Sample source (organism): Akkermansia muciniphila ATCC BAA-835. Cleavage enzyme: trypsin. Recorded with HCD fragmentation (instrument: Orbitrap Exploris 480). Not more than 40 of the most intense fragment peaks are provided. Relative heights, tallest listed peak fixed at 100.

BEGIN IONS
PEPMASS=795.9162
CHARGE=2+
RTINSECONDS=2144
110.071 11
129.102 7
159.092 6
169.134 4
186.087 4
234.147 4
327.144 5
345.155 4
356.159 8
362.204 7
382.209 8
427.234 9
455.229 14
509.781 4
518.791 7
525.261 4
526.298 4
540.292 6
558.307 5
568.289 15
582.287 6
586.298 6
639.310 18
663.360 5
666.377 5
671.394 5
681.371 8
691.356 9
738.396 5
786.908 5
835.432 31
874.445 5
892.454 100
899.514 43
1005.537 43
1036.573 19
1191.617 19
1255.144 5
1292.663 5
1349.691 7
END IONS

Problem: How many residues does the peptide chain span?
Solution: 17 amino acid residues.

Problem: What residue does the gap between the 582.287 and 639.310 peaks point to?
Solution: Taking the difference yields 57.023, in agreement with glycine (G), residue mass 57.021.

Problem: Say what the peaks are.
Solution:
- y10, 892.454
- y11, 1005.537
- y9, 835.432
- y12, 1191.617
- y7, 639.310
- b6-H2O, 568.289
- b7-H2O, 681.371
- b5-H2O, 382.209
- y1-H2O, 129.102
- y4, 362.204
- y14, 1349.691
- imm(W), 159.092
- b6, 586.298
- y6, 582.287
- b8-H2O, 738.396
- y13, 1292.663
- p-H2O²⁺, 786.908
- y10-H2O, 874.445
- internal GTW-H2O, 327.144
- a6, 558.307
- internal GTW, 345.155
- y2, 234.147

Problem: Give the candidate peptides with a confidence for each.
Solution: AGIGTWLGPVGGYGASK 0.99

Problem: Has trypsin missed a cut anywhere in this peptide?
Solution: It has none.